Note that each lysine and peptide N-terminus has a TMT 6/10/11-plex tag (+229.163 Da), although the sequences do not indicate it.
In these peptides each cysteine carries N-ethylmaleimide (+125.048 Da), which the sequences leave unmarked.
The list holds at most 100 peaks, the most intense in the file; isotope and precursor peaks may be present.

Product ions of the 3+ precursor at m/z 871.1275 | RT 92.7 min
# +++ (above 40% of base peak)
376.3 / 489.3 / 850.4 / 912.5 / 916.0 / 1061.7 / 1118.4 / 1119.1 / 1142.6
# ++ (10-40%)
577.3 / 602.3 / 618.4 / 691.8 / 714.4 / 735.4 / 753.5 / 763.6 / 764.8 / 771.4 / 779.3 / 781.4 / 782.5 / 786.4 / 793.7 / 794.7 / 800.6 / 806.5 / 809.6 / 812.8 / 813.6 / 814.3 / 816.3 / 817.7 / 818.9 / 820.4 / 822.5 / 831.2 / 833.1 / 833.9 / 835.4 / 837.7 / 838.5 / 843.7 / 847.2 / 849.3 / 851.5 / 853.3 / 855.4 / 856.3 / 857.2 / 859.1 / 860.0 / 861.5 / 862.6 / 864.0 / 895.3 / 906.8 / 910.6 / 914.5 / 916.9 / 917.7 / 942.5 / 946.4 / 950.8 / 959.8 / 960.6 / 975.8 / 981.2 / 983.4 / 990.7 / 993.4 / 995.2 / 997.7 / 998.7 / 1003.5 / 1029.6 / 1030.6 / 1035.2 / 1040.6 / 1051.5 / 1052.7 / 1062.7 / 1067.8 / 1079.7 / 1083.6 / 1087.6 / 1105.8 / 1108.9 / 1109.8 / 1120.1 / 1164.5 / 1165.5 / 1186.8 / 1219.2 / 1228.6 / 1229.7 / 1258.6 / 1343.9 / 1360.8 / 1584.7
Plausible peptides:
1. ATAIQVTDISGGCGAMYEIK	0.99
Modifications: only the fixed ones; Monoisotopic mass: 2610.3439 Da; Share of listed intensity explained: 34%; Protein's organism: Mus musculus; Order not fixed by the main ion series: A1-Q5, G11-C13
Fragment ions: 1118.4 b19++; 1142.6 b9; 850.4 b15++; 376.3 y1; 912.5 y5; 489.3 y2; 916.0 b16++; 997.7 b17++; 813.6 b6; 781.4 y4; 735.4 y11++; 914.5 b7; 786.4 b13++; 714.4 b5; 691.8 y10++; 849.3 y13++; 782.5 y4 13C; 1029.6 b8; 1040.6 y7; 618.4 y3; 983.4 y6; 1030.6 b8 13C

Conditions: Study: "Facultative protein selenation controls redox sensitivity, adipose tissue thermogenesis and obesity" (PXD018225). This one is from Mus musculus. For digestion, trypsin was used. Spectra were recorded on LTQ Orbitrap Velos using CID fragmentation. The fragment scans are low resolution (about ±0.5 m/z).